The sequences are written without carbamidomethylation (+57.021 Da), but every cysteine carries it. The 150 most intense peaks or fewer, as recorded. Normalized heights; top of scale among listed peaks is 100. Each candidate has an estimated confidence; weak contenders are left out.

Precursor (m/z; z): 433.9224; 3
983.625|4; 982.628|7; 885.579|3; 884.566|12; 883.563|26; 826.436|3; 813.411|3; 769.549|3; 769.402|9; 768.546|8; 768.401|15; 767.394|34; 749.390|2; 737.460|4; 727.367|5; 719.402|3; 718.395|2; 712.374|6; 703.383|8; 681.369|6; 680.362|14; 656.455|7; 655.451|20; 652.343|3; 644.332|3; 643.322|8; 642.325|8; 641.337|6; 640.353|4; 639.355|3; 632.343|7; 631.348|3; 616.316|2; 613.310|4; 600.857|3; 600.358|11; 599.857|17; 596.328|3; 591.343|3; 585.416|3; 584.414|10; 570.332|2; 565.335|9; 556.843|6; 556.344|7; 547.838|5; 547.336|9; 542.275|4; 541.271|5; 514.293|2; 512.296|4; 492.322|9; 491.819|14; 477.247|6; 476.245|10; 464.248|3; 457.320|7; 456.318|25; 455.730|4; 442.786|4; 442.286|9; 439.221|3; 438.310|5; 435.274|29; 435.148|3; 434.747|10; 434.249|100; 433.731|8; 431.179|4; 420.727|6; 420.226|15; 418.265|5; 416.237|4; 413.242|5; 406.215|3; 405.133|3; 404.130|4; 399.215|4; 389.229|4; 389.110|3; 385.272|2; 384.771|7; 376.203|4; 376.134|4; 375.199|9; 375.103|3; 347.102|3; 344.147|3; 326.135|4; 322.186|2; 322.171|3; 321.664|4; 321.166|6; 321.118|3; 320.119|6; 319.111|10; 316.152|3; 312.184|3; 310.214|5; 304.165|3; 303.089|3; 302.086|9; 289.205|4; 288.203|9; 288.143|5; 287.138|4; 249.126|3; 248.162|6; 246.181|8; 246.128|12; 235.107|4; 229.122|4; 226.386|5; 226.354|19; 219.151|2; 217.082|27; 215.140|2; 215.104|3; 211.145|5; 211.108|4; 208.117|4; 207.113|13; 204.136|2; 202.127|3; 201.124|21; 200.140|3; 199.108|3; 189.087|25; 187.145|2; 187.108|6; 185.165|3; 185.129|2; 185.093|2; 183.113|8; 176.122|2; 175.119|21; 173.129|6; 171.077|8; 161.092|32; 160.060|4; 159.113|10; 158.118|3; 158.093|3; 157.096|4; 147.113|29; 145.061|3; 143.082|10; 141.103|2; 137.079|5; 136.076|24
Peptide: TSEVDLAKPLVK, high
PTMs: none | Elemental formula: C58H102N14O19 | Bond coverage: 10 of 11 | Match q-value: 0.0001 | Protein: Programmed cell death 6-interacting protein (PDCD6IP, Q8WUM4) | Precursor neutral mass: 1298.745 Da | Order not fixed by the main ion series: P9-L10
Interpreted peaks: 147.113: y1 | 246.181: y2 | 456.318: y4 | 584.414: y5 | 655.451: y6 | 384.771: y7++ | 883.563: y8 | 442.286: y8++ | 982.628: y9 | 491.819: y9++ | 556.344: y10++ | 599.857: y11++ | 189.087: b2 | 438.310: y4-H2O | 547.336: y10-H2O++ | 591.343: y11-NH3++ | 171.077: b2-H2O | 826.436: b8-H2O | 161.092: a2 | 310.214: int(PLV) | 316.152: int(SEV) | 326.135: int(EVD-H2O) | 344.147: int(EVD) | 431.179: int(SEVD) | 385.272: y7++ isotope | 442.786: y8++ isotope | 457.320: y4 isotope | 492.322: y9++ isotope | 547.838: y10-H2O++ isotope | 556.843: y10++ isotope | 585.416: y5 isotope | 600.358: y11++ isotope | 600.857: y11++ 2nd isotope | 656.455: y6 isotope | 884.566: y8 isotope | 983.625: y9 isotope

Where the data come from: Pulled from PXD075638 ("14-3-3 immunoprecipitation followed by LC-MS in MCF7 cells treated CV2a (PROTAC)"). The sample was prepared from Homo sapiens. The sample: strain: MCF7; material: cells; extract: pan-14-3-3 immunoprecipitation. Digestion: trypsin. Spectra were acquired by HCD fragmentation; the instrument was Orbitrap Exploris 480.